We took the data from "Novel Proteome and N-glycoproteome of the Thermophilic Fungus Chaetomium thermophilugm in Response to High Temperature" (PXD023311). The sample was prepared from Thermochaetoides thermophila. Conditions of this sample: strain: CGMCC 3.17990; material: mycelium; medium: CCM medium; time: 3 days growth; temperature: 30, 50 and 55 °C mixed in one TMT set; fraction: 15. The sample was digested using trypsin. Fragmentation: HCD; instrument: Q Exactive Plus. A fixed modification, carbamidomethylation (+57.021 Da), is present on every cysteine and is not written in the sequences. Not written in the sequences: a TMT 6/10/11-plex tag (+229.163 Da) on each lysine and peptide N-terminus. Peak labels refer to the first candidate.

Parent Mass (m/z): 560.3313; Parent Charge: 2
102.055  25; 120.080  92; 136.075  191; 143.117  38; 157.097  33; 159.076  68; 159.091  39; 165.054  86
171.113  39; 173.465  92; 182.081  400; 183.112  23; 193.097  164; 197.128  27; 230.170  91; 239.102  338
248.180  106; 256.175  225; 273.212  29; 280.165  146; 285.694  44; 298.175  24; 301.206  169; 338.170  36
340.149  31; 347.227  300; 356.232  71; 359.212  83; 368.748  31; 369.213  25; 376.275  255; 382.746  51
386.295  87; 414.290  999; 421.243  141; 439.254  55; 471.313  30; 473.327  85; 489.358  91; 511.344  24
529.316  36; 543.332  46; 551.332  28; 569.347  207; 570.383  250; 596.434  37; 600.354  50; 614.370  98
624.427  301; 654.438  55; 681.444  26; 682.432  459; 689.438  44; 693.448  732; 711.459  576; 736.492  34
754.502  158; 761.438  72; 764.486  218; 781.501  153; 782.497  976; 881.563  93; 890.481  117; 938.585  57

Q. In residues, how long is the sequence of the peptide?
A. The peptide has 9 residues.

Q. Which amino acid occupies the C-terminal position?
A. Tyrosine, written Y.

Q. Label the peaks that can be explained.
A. 182.081 (y1), 239.102 (y2), 338.170 (y3), 301.206 (b1), 414.290 (b2), 511.344 (b3), 624.427 (b4), 711.459 (b5), 782.497 (b6), 881.563 (b7), 938.585 (b8), 693.448 (b5-18), 764.486 (b6-18), 273.212 (a1), 386.295 (a2), 596.434 (a4), 754.502 (a6), 551.332 (p-18^2+), 143.117 (internal AV-28), 157.097 (internal VG), 159.076 (internal SA), 171.113 (internal AV), 280.165 (internal PLS-18), 298.175 (internal PLS), 369.213 (internal PLSA), 136.075 (immonium Y), 230.170 (whole tag)

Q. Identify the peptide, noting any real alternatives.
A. AIPLSAVGY - high

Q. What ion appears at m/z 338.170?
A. At m/z 338.170 the ion is y3, which denotes the last 3 residues (VGY), charge 1+.

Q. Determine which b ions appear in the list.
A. b1, b2, b3, b4, b5, b6, b7 and b8.

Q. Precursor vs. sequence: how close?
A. The m/z calculates to 560.3342, so the error is -5.2 ppm.